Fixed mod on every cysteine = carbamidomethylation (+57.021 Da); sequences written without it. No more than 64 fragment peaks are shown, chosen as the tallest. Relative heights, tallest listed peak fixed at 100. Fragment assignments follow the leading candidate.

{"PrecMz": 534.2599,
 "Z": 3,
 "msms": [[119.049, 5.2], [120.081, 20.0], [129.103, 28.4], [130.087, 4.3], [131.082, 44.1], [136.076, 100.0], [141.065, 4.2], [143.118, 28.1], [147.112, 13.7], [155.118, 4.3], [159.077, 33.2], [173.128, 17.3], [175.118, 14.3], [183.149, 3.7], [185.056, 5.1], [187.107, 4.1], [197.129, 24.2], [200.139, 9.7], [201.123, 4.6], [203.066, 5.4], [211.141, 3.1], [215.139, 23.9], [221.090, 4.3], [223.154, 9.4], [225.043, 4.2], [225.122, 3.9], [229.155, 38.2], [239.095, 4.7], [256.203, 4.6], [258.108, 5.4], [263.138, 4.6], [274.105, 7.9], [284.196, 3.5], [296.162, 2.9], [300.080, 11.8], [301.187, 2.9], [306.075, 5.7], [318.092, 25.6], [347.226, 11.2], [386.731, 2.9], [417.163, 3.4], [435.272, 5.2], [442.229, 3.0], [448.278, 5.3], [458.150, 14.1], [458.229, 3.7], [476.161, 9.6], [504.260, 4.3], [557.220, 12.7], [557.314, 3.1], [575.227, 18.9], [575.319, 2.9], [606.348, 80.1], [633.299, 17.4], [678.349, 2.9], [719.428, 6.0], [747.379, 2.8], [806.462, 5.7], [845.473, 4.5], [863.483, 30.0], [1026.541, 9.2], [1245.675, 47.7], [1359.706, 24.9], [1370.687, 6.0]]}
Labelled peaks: 147.112: y1+ +K; 347.226: y3+ +SL; 448.278: y4+ +T; 606.348: y6+ +AS; 719.428: y7+ +L; 806.462: y8+ +S; 863.483: y9+ +G; 1026.541: y10+ +Y; 159.077: b2+ +SA; 274.105: b3+ +D; 476.161: b5+ +SD; 575.227: b6+ +V; 129.103: y1-H2O+; 130.087: y1-NH3+; 845.473: y9-H2O+; 141.065: b2-H2O+; 458.150: b5-H2O+; 557.220: b6-H2O+; 131.082: a2+; 173.128: internal SL-CO; 185.056: internal DS-H2O; 201.123: internal SL; 203.066: internal DS; 221.090: internal YG; 263.138: internal VY; 300.080: internal DSD-H2O; 318.092: internal DSD; 417.163: internal DSDV; 136.076: imm. Y
Putative peptide: SADSDVYGSLASTSLK
Conf.: 0.99
Runners-up: none
Chemical formula: C67H109N17O28 | Bonds covered: 11 of 15 | Protein: glycerol kinase (BJF96_g3892, A0A2J8C735) | Protein positions: 230-245 | Protein's organism: Verticillium dahliae | Precursor neutral mass: 1599.758 Da

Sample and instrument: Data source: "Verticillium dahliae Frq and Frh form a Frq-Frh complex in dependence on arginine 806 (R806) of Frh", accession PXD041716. This one is from Verticillium dahliae JR2. Recorded for this sample: strain: JR2; material: mycelium; medium: simulated xylem medium; time: 2 days; extract: GFP pull-down eluate. Proteolytic enzyme: trypsin. Data were collected on Q Exactive HF. Where isotope peaks gave a fragment's charge, it was converted to its singly charged m/z.